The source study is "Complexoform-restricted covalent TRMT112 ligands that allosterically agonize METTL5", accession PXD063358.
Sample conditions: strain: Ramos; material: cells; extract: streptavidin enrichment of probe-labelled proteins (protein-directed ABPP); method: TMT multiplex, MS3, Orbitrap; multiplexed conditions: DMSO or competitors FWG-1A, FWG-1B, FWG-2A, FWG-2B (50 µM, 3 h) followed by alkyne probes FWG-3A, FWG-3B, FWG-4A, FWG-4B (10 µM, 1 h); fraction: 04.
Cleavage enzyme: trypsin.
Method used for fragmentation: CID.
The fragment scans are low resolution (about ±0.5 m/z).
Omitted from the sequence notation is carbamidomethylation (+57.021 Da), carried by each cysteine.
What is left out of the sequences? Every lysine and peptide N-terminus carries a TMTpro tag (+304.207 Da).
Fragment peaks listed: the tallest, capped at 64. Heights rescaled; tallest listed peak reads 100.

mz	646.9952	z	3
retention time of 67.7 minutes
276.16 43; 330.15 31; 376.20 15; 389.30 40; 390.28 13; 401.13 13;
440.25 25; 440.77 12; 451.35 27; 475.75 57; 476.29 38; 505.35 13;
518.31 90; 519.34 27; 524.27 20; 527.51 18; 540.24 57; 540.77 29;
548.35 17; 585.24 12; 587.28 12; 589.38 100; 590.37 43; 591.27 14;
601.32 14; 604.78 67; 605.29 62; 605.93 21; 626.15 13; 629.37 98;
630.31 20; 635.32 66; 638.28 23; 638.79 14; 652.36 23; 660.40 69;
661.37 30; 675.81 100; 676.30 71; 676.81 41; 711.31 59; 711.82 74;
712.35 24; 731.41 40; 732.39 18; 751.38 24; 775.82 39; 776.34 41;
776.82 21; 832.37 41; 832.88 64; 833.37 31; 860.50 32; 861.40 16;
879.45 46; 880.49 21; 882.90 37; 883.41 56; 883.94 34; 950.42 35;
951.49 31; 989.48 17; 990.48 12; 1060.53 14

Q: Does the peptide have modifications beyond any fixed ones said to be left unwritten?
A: Yes, the following: oxidation on M3.

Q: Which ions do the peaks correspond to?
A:
m/z 276.16: y(2) +TR
m/z 389.30: y(3) +I
m/z 518.31: y(4) +E
m/z 589.38: y(5) +A
m/z 660.40: y(6) +A
m/z 731.41: y(7) +A
m/z 860.50: y(8) +E
m/z 989.48: y(9) +E
m/z 1060.53: y(10) +A
m/z 505.35: b(2) +EA
m/z 652.36: b(3) +M[Oxidation]
m/z 751.38: b(4) +V
m/z 879.45: b(5) +Q
m/z 950.42: b(6) +A
m/z 540.24: b(7)²⁺ +E
m/z 604.78: b(8)²⁺ +E
m/z 675.81: b(10)²⁺ +AA
m/z 711.82: b(11)²⁺ +A
m/z 776.34: b(12)²⁺ +E
m/z 832.88: b(13)²⁺ +I
m/z 883.41: b(14)²⁺ +T
m/z 390.28: y(3) 13C
m/z 519.34: y(4) 13C
m/z 590.37: y(5) 13C
m/z 661.37: y(6) 13C
m/z 732.39: y(7) 13C
m/z 861.40: y(8) 13C
m/z 880.49: b(5) 13C
m/z 990.48: y(9) 13C

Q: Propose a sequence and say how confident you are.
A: EAM[Oxidation]VQAEEAAAEITR
Confidence in the match: 99%
Not ruled out: none found

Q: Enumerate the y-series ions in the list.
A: y2, y3, y4, y5, y6, y7, y8, y9 and y10.

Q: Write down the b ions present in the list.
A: b2, b3, b4, b5, b6, b7, b8, b10, b11, b12, b13 and b14.

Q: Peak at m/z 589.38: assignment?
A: The identity of the m/z 589.38 peak is y(5): the last 5 residues (AEITR), charge 1+.